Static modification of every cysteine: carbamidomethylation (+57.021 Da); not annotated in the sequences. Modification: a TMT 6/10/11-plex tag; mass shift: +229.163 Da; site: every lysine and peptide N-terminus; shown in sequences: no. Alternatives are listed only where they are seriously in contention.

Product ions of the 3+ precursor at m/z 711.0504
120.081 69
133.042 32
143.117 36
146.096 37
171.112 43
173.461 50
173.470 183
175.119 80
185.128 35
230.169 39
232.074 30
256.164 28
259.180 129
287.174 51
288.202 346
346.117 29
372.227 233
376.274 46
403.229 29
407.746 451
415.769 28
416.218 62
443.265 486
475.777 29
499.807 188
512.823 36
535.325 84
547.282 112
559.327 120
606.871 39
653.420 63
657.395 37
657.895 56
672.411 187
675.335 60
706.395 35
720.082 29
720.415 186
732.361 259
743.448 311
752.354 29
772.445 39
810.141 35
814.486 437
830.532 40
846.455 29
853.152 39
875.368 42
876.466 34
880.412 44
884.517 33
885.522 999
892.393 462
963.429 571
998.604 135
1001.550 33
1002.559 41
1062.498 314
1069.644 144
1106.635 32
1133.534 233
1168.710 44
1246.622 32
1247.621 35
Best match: VETIAAALAVACGQGSDLR
Chance of being right: 99%
Elemental formula: C87[13C]4H156N25[15N]O30S
Monoisotopic mass: 2130.1306 Da
Matched intensity: 63%
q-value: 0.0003
Source protein: Nucleoporin NUP170 (NUP170, G0S7B6)
Ions assigned:
120.081 69 ?
133.042 32 Imm-C(cam)
143.117 36 int. AV-CO
146.096 37 ?
171.112 43 int. AV
173.461 50 ?
173.470 183 ?
175.119 80 y1
185.128 35 int. IA
230.169 39 intact tag
232.074 30 int. AC
256.164 28 int. IAA
259.180 129 ?
287.174 51 ?
288.202 346 y2
346.117 29 int. CGQ
372.227 233 ?
376.274 46 ?
403.229 29 y3
407.746 451 ?
415.769 28 ?
416.218 62 ?
443.265 486 ?
475.777 29 ?
499.807 188 ?
512.823 36 ?
535.325 84 ?
547.282 112 y5
559.327 120 b3
606.871 39 ?
653.420 63 ?
657.395 37 ?
657.895 56 ?
672.411 187 b4
675.335 60 y6
706.395 35 ?
720.082 29 ?
720.415 186 ?
732.361 259 y7
743.448 311 b5
752.354 29 ?
772.445 39 ?
810.141 35 ?
814.486 437 b6
830.532 40 ?
846.455 29 ?
853.152 39 ?
875.368 42 y8-NH3
876.466 34 ?
880.412 44 ?
884.517 33 ?
885.522 999 b7
892.393 462 y8
963.429 571 y9
998.604 135 b8
1001.550 33 ?
1002.559 41 ?
1062.498 314 y10
1069.644 144 b9
1106.635 32 ?
1133.534 233 y11
1168.710 44 b10
1246.622 32 y12
1247.621 35 y12 isotope

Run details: The origin of the sample is Thermochaetoides thermophila. Sample details: strain: CGMCC 3.17990; material: mycelium; medium: CCM medium; time: 3 days growth; temperature: 30, 50 and 55 °C mixed in one TMT set; fraction: 1. Proteins were proteolysed with trypsin. Instrument and fragmentation method: Q Exactive Plus, HCD.